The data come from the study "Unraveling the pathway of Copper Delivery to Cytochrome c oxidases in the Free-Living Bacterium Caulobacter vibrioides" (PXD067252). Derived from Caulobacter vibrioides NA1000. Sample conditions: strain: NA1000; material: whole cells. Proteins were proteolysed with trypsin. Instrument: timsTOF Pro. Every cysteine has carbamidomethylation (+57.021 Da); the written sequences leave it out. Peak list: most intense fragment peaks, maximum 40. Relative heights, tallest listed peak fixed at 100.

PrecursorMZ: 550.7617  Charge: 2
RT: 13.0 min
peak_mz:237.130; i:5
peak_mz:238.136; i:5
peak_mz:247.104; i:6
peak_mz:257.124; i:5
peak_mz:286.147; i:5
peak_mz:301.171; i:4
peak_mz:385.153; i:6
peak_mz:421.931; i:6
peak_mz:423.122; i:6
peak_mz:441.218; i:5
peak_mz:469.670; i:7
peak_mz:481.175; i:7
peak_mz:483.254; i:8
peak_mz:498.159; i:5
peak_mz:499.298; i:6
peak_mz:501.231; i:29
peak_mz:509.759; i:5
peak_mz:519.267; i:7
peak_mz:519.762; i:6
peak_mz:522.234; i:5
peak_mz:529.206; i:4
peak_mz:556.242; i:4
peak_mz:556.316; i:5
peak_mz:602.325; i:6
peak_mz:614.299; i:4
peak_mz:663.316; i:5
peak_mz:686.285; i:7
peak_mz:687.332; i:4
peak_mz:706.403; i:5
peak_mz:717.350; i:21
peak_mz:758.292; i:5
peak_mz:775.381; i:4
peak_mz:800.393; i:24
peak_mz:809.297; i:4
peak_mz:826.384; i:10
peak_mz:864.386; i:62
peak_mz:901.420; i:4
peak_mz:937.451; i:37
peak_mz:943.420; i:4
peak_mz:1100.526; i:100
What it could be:
- VHM[Oxidation]DDVAAAR (prob. 0.90)
Calculated monoisotopic mass: 1099.5080 Da
Mass error: +0.7 ppm
Matched intensity: 39%
From protein: SalR-family ligand-binding transcriptional regulator (CCNA_02401, A0A0H3CAD0)
Location: 170-179
Fragment ions:
602.325 → y6+
717.350 → y7+
864.386 → y8+
501.231 → y9++
800.393 → y8-CH4SO+
937.451 → y9-CH4SO+